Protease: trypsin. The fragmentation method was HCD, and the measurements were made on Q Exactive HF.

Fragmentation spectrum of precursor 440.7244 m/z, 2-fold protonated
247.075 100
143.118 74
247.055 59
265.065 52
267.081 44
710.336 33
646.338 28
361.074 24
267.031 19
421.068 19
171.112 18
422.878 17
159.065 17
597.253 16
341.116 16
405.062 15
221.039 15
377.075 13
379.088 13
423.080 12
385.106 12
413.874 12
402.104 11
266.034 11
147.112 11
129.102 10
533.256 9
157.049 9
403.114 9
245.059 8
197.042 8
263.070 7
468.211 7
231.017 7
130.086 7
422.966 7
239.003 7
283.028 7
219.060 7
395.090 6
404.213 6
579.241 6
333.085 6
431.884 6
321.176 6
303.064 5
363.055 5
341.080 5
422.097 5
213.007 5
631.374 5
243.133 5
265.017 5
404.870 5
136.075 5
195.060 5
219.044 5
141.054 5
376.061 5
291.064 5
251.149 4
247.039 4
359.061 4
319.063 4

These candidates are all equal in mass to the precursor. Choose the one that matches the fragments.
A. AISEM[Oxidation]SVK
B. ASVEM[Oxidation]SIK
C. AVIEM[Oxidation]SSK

Pick C, AVIEM[Oxidation]SSK. Matched b and y ions: 1 for A, 1 for B and 6 for C.

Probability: 0.99
Matched peaks:
| m/z | ion |
|---|---|
| 129.102 | y1-H2O |
| 130.086 | y1-NH3 |
| 143.118 | a2 |
| 147.112 | y1 |
| 171.112 | b2 |
| 321.176 | y3 |
| 404.213 | y4-CH4SO |
| 468.211 | y4 |
| 533.256 | y5-CH4SO |
| 579.241 | y5-H2O |
| 597.253 | y5 |
| 646.338 | y6-CH4SO |
| 710.336 | y6 |